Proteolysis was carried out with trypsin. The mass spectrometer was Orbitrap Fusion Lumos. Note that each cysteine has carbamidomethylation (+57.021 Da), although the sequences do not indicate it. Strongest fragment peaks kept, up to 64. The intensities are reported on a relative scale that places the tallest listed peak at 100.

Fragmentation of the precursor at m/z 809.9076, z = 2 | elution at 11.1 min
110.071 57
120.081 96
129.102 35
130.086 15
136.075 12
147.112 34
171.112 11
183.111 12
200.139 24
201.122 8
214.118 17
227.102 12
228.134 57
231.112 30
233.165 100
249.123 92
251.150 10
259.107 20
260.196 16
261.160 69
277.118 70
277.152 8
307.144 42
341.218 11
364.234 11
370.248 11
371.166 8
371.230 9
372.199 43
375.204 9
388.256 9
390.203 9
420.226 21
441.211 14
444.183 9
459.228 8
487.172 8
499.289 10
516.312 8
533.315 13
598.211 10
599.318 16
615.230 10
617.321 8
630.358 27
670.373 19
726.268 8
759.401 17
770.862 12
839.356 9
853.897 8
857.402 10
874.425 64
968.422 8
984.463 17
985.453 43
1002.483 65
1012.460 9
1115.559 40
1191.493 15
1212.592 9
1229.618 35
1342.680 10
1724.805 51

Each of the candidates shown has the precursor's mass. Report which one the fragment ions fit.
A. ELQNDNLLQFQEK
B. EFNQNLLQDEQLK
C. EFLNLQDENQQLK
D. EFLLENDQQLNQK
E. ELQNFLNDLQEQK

It's C: EFLNLQDENQQLK. b and y ions that find a matching peak: 1 for A, 5 for B, 14 for C, 6 for D and 2 for E.

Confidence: confident, 99%
Ions assigned: 147.112 is y1, 260.196 is y2, 388.256 is y3, 516.312 is y4, 630.358 is y5, 759.401 is y6, 874.425 is y7, 1002.483 is y8, 1115.559 is y9, 1229.618 is y10, 1342.680 is y11, 277.118 is b2, 390.203 is b3, 617.321 is b5, 129.102 is y1-18, 130.086 is y1-17, 371.230 is y3-17, 499.289 is y4-17, 857.402 is y7-17, 984.463 is y8-18, 985.453 is y8-17, 1212.592 is y10-17, 259.107 is b2-18, 372.199 is b3-18, 599.318 is b5-18, 249.123 is a2, 200.139 is internal-LN-28, 228.134 is internal-LN, 233.165 is internal-FL-28, 261.160 is internal-FL, 341.218 is internal-LNL, 371.166 is internal-NQQ, 375.204 is internal-FLN, 120.081 is imm(F)